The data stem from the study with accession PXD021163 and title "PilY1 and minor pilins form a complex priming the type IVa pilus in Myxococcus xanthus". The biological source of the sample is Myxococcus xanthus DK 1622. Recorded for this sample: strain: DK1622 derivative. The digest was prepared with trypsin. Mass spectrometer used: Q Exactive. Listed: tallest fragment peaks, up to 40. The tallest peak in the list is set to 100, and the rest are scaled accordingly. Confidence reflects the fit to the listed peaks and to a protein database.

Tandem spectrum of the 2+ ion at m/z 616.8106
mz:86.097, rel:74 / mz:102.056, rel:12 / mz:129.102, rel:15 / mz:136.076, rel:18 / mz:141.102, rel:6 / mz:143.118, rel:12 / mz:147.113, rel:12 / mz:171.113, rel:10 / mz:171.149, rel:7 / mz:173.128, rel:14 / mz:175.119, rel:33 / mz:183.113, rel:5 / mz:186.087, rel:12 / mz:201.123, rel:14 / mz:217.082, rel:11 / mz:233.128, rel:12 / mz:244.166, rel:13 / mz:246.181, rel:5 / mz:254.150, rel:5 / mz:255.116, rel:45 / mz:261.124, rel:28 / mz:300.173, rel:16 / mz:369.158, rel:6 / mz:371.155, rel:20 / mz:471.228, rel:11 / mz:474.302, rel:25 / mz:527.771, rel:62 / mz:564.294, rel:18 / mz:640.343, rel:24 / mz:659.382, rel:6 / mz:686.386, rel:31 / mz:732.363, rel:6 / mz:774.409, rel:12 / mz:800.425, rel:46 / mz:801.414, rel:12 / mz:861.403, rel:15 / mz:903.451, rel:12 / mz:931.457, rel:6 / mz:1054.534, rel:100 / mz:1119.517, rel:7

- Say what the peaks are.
  175.119 y1 +R, 474.302 y4 +SVL, 659.382 y6 +GQ, 774.409 y7 +D, 903.451 y8 +E, 1119.517 y10 +SE, 201.123 b2 +LS, 183.113 b2-H2O, 173.128 a2, 86.097 Imm-L/I, 102.056 Imm-E

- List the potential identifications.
  1) LSEEDGQSVLR - secure

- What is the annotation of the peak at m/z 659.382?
  The peak at m/z 659.382 belongs to y6, i.e. the last 6 residues (GQSVLR), charge 1+.